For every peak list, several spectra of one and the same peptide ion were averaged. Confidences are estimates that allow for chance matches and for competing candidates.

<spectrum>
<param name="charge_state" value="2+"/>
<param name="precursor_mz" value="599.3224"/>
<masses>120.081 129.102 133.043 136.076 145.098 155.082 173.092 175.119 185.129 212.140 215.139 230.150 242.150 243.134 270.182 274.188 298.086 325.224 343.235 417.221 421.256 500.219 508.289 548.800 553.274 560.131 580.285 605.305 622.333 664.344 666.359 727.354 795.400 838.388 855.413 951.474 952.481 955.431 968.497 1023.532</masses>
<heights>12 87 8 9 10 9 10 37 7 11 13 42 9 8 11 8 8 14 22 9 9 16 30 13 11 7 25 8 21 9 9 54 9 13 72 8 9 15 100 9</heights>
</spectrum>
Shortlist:
1) TKLQFYQNR (confidence 0.99)
Modifications: none
Theoretical neutral mass: 1196.6302 Da
Backbone bonds with an ion: 7 of 8
Order taken from the database: Q7-N8
Marked peaks:
- y1 +R, 175.119
- y3 +QN, 417.221
- y4 +Y, 580.285
- y5 +F, 727.354
- y6 +Q, 855.413
- y7 +L, 968.497
- y8 2+ +K, 548.800
- b2 +TK, 230.150
- b3 +L, 343.235
- b8, 1023.532
- y6-NH3, 838.388
- y7-NH3, 951.474
- b2-H2O, 212.140
- b3-H2O, 325.224
- int(LQ), 242.150
- imm. F, 120.081
- imm. Y, 136.076
- y7-NH3 M+1, 952.481

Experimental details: Biological source: Homo sapiens. Acquired with HCD fragmentation.